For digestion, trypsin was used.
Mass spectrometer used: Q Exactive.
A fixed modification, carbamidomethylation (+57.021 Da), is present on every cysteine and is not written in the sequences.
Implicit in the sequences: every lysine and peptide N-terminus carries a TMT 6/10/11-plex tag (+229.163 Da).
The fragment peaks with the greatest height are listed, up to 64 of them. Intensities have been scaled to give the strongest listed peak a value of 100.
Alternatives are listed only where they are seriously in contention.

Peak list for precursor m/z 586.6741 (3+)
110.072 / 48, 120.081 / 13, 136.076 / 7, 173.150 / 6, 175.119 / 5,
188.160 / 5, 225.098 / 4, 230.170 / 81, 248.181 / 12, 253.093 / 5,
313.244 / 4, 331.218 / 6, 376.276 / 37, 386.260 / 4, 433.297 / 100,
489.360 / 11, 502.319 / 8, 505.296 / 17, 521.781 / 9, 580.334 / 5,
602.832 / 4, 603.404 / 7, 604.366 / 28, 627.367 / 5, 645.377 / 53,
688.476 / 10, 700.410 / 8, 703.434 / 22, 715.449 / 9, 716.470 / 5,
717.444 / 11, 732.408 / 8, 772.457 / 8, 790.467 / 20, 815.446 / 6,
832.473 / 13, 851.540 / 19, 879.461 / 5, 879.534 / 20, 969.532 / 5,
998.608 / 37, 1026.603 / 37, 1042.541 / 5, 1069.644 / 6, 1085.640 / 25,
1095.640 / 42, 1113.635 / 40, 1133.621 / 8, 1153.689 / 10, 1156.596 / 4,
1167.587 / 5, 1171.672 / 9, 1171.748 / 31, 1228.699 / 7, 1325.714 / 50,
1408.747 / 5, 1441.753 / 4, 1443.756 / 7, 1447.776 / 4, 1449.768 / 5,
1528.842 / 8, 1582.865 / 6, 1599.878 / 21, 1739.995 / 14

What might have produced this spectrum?
EKYFSPN(deam)GK
Probability: 98%

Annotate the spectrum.
y1 (376.276), y2 (433.297), y4 (645.377), y5 (732.408), y7 (1042.541), y8^2 (700.410), b2 (716.470), b3 (879.534), b4 (1026.603), b5 (1113.635), b7 (1325.714), y4-18 (627.367), b4-17^2 (505.296), a1 (331.218), a2 (688.476), a3 (851.540), a4 (998.608), a5 (1085.640), imm F (120.081), imm Y (136.076), intact tag (230.170)

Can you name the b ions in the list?
b2, b3, b4, b5 and b7.

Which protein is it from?
Thermonuclease (nucH, A0AB74Q0M4), residues 147 to 155 (not unique: other genes encoding it, 1).